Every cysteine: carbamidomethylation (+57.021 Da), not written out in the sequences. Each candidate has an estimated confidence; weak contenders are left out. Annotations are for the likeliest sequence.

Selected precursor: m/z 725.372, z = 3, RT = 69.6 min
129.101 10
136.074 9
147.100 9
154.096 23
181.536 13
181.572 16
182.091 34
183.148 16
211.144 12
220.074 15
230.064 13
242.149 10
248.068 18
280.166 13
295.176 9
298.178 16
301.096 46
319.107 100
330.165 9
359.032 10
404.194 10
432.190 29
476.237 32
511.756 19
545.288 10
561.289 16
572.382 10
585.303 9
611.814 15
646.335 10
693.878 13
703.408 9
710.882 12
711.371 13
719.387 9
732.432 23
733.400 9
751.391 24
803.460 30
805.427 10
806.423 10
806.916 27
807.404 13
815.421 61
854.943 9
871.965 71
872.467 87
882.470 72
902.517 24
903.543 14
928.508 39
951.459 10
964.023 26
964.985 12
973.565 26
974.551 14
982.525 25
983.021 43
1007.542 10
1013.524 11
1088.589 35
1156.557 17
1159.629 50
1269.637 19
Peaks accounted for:
y5	572.382
y7	803.460
y8	902.517
y9	973.565
y10	1088.589
y11	1159.629
y13++	693.878
y14++	751.391
y15++	815.421
y16++	871.965
y17++	928.508
y18++	964.023
y19++	1007.542
b2	248.068
b3	319.107
b4	432.190
y15-H2O++	806.423
y15-NH3++	806.916
b3-H2O	301.096
a2	220.074
a4	404.194
LQ internal	242.149
y16++ 13C	872.467
Peptide call: CSALLQDNIADAVACAKRVV
Conf.: 99%
Modifications: only the fixed ones | Calculated mass: 2173.0984 Da | Bonds covered: 13 of 19 | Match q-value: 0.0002 | From protein: Lysozyme C (LYZ, P61626) | Residues: 99-118 | Taxon: Homo sapiens | Measured neutral mass: 2173.094 Da

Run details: Sampled organism(s): Homo sapiens. Sample details: material: tear fluid; extract: endogenous peptides (10 kDa filtrate). The spectra come from peptides that were not subjected to protease digestion. Run on Orbitrap Eclipse, fragmented with HCD.